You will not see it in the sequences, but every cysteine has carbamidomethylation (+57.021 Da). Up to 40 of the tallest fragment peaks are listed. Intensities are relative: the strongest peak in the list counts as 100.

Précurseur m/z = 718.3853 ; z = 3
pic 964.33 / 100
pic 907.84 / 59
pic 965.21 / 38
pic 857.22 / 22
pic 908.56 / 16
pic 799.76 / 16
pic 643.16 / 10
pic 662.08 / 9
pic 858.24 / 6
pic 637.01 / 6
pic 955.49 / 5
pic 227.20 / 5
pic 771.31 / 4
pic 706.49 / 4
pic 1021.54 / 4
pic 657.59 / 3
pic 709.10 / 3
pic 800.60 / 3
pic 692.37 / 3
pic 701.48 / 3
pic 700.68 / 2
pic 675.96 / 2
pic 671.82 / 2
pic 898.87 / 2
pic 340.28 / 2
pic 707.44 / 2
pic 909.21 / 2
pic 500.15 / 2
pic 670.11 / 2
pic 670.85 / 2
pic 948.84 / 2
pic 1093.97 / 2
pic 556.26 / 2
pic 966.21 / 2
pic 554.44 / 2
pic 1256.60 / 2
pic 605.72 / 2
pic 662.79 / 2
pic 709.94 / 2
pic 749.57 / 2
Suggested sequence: ILITDGEAQDVVKDPAEALR
Probability correct: 90%
Modified residues: none
Elemental formula: C93H157N25O33
Precursor error: -1.6 ppm
Share of listed intensity explained: 64%
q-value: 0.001
Measured neutral mass: 2152.134 Da
Order taken from the database: G6-E7, A8-K13, D14-R20
Ions assigned: 706.49 [y13++], 799.76 [y15++], 857.22 [y16++], 907.84 [y17++], 964.33 [y18++], 643.16 [y18+++], 227.20 [b2], 340.28 [b3], 692.37 [b13++], 662.08 [y12-H2O++]

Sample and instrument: The sample derives from Sus scrofa domesticus. Sample conditions: material: decellularized breast fatty tissue extracellular matrix. The digesting enzyme was trypsin. The data come from LTQ Orbitrap Elite. Low-resolution MS/MS; allow 0.5 m/z on fragment masses.